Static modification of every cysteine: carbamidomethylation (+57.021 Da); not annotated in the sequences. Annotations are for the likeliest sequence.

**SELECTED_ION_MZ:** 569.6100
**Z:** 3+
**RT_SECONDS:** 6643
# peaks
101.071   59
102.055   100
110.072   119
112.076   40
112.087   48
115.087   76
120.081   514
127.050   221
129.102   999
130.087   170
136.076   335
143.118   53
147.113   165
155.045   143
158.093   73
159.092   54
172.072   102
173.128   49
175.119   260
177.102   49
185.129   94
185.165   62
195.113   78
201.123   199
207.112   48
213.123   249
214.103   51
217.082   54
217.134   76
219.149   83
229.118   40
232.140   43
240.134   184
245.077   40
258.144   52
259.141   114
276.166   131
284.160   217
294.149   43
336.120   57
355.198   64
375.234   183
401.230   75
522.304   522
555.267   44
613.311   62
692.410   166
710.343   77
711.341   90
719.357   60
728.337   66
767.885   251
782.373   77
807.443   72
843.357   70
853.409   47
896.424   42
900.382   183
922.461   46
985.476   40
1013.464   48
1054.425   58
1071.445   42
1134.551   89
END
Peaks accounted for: y1 +R (175.119), y2 +T (276.166), y3 +V (375.234), y4 +F (522.304), y6 +GI (692.410), y7 +D (807.443), y8 +D (922.461), y10 +PD (1134.551), y12 2+ +FR (719.357), y13 2+ +P (767.885), b8 (900.382), y1-NH3 (158.093), y2-NH3 (259.141), b2-H2O (155.045), b5-H2O (555.267), b10-H2O (1054.425), internal-PFR (401.230), internal-PFRPD (613.311), internal-PFRPDD (728.337), imm(R-NH3) (112.087), imm(F) (120.081)
Rank 1: GN[Deamidated]PFRPDDDGIFVTR (80%); or GNPFRPDDDGIFVTR with an M+1 precursor (20%)
Source protein: Erbin (ERBIN, Q96RT1)
Residues: 1344-1358

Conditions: The analysed material came from Homo sapiens. Sample conditions: material: fibroblast cells; treatment: interleukin 1-beta; extract: nuclear protein fraction; method: data-dependent LC-MS/MS, Q Exactive, label-free. The digestion used trypsin. Fragmentation by HCD.